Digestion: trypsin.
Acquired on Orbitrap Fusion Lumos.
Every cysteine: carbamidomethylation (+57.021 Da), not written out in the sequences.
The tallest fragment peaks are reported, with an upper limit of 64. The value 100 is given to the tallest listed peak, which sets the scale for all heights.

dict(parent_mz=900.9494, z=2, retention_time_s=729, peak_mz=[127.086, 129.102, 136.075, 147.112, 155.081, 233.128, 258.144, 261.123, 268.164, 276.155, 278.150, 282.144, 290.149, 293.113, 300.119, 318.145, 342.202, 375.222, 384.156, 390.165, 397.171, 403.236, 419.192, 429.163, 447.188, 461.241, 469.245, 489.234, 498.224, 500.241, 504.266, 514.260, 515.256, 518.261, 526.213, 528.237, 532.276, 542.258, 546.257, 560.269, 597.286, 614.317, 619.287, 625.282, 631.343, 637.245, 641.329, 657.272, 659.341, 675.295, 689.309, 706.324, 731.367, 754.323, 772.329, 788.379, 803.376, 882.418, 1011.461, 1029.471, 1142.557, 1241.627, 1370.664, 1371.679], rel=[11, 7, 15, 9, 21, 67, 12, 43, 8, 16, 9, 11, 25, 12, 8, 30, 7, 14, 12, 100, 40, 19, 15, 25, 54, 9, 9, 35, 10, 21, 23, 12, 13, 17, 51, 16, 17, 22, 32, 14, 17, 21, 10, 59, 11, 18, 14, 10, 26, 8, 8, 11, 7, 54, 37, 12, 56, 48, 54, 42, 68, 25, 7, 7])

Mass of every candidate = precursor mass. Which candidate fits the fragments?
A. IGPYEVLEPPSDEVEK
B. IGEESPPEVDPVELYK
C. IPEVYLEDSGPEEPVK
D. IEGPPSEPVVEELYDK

Option A. Series b and y, matched ions: 14 for A, 1 for B, 2 for C and 1 for D.

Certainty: confident
Marked peaks: 129.10 is y_1-H2O, 136.08 is Imm-Y, 147.11 is y_1, 258.14 is y_2-H2O, 268.16 is b_3, 276.16 is y_2, 282.14 is internal PPS, 300.12 is internal PSD, 318.15 is internal GPY, 342.20 is internal EVL, 375.22 is y_3, 390.17 is internal PYE, 397.17 is internal PPSD, 429.16 is internal PSDE, 447.19 is internal GPYE, 489.23 is internal PYEV, 504.27 is y_4, 526.21 is internal PPSDE, 532.28 is a_5, 542.26 is b_5-H2O, 560.27 is b_5, 619.29 is y_5, 625.28 is internal PPSDEV, 631.34 is a_6, 641.33 is b_6-H2O, 657.27 is internal PSDEVE, 659.34 is b_6, 706.32 is y_6, 803.38 is y_7, 882.42 is y_8-H2O, 1011.46 is y_9-H2O, 1029.47 is y_9, 1142.56 is y_10, 1241.63 is y_11, 1370.66 is y_12